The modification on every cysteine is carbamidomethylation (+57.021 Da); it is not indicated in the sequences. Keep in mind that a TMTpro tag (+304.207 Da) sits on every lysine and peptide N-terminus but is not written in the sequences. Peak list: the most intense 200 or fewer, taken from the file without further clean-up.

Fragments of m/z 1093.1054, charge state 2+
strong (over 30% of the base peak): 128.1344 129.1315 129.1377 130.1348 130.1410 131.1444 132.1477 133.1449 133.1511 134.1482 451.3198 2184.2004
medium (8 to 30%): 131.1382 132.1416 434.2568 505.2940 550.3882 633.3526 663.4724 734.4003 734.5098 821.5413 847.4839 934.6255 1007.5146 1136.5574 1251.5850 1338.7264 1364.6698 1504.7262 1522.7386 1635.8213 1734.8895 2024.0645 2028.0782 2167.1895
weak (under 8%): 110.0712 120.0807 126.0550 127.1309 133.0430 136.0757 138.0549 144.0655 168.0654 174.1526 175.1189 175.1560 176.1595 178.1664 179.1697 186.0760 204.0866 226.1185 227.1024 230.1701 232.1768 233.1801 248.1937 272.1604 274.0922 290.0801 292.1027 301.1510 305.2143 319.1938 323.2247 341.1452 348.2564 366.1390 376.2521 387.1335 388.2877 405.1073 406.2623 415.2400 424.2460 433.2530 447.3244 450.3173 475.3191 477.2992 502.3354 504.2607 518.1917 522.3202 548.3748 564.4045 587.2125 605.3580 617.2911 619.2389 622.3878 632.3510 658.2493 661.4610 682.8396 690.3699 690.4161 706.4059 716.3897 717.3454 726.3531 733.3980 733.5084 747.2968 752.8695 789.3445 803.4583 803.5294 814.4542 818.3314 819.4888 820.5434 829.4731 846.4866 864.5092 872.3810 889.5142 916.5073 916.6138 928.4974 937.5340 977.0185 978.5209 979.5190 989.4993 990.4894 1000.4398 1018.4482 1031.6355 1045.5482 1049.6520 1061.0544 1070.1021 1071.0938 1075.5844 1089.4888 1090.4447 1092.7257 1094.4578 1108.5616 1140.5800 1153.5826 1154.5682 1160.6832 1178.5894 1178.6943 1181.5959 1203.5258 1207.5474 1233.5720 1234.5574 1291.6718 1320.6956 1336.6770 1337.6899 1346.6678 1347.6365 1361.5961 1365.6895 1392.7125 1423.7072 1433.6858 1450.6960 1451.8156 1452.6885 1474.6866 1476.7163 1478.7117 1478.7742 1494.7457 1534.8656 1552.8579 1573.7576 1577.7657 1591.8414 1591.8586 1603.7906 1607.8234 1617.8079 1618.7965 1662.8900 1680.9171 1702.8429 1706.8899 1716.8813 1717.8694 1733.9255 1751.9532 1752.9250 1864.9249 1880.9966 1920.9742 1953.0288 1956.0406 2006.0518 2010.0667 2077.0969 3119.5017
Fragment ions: 451.3198 [y(1) +K]; 550.3882 [y(2) +V]; 663.4724 [y(3) +L]; 734.5098 [y(4) +A]; 821.5413 [y(5) +S]; 934.6255 [y(6) +L]; 1049.6520 [y(7) +D]; 1178.6943 [y(8) +E]; 1338.7264 [y(9) +C]; 1451.8156 [y(10) +L]; 1552.8579 [y(11) +T]; 1680.9171 [y(12) +Q]; 1751.9532 [y(13) +A]; 434.2568 [b(1) +E]; 505.2940 [b(2) +A]; 633.3526 [b(3) +Q]; 734.4003 [b(4) +T]; 847.4839 [b(5) +L]; 1007.5146 [b(6) +C]; 1136.5574 [b(7) +E]; 1251.5850 [b(8) +D]; 1364.6698 [b(9) +L]; 1522.7386 [b(11) +SA]; 1635.8213 [b(12) +L]; 1734.8895 [b(13) +V]; 803.5294 [y(5)-H2O]; 916.6138 [y(6)-H2O]; 1031.6355 [y(7)-H2O]; 1160.6832 [y(8)-H2O]; 716.3897 [b(4)-H2O]; 829.4731 [b(5)-H2O]; 989.4993 [b(6)-H2O]; 990.4894 [b(6)-NH3]; 1233.5720 [b(8)-H2O]; 1234.5574 [b(8)-NH3]; 1346.6678 [b(9)-H2O]; 1347.6365 [b(9)-NH3]; 1433.6858 [b(10)-H2O]; 1504.7262 [b(11)-H2O]; 1617.8079 [b(12)-H2O]; 1716.8813 [b(13)-H2O]; 406.2623 [a(1)]; 477.2992 [a(2)]; 605.3580 [a(3)]; 706.4059 [a(4)]; 819.4888 [a(5)]; 979.5190 [a(6)]; 1108.5616 [a(7)]; 1336.6770 [a(9)]; 1494.7457 [a(11)]; 1607.8234 [a(12)]; 1706.8899 [a(13)]; 272.1604 [internal-LSA]; 290.0801 [internal-CE]; 301.1510 [internal-AQT]; 405.1073 [internal-CED]; 518.1917 [internal-LCED]; 133.0430 [imm(C(cam))]; 305.2143 [tag ion]; 127.1309 [reporter ion]; 128.1344 [reporter ion]; 129.1315 [reporter ion]; 129.1377 [reporter ion]; 130.1348 [reporter ion]; 130.1410 [reporter ion]; 131.1382 [reporter ion]; 131.1444 [reporter ion]; 132.1416 [reporter ion]; 132.1477 [reporter ion]; 133.1449 [reporter ion]; 133.1511 [reporter ion]; 134.1482 [reporter ion]; 1337.6899 [a(9) 13C]
Hits:
1. EAQTLCEDLSALVK: 0.99
PTMs: only the fixed ones; Molecular formula: C82[13C]14H163N19[15N]4O31S; Theoretical neutral mass: 2184.1957 Da; Bonds covered: 13 of 13; Observed mass: 2184.196 Da; Residues the ladder does not order: none

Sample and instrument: Species: Rattus norvegicus. Recorded for this sample: material: hippocampus; time: aged (70 weeks old at start); tmt mix: ethanol gavage and water gavage rats; fraction: 22. The protein sample was treated with trypsin for digestion. Measured on Q Exactive HF.